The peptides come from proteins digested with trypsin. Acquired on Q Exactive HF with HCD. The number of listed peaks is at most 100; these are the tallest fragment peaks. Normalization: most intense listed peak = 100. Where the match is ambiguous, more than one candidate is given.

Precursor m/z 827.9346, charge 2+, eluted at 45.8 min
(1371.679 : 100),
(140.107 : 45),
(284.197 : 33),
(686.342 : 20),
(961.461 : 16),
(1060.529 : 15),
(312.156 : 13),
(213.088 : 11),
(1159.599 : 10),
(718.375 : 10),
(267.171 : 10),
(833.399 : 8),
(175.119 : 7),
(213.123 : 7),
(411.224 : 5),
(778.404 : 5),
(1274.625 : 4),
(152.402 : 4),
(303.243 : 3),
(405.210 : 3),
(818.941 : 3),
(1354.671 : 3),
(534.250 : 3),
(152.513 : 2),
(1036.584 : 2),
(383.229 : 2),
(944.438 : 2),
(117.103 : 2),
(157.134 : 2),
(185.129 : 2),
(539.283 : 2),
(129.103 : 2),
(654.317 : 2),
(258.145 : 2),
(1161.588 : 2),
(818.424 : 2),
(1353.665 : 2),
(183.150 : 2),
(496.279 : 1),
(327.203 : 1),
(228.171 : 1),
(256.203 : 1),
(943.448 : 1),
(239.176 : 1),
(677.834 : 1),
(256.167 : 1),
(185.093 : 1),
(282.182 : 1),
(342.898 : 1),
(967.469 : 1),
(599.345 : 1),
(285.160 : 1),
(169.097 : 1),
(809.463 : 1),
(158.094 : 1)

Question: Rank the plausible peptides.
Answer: VK(+56.03)PDVVQDK(+56.03)ETER
Conf.: 90%
Next best: none found

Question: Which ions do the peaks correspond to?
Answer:
158.094 → y1-NH3
175.119 → y1
185.093 → int. PD-CO
213.088 → int. PD
256.203 → a2
267.171 → b2-NH3
282.182 → int. K(+56.03)P
284.197 → b2
312.156 → int. PDV
327.203 → int. VVQ
405.210 → y3
411.224 → int. PDVV
496.279 → b4
534.250 → y4
539.283 → int. PDVVQ
677.834 → y11-NH3++
686.342 → y11++
718.375 → y5
778.404 → y12++
833.399 → y6
943.448 → y7-H2O
944.438 → y7-NH3
961.461 → y7
1060.529 → y8
1159.599 → y9
1274.625 → y10
1353.665 → y11-H2O
1354.671 → y11-H2O isotope
1371.679 → y11

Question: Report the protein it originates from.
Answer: RRP15-like protein (RRP15, Q9Y3B9), residues 148 to 160.

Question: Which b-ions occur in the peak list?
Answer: b2 and b4.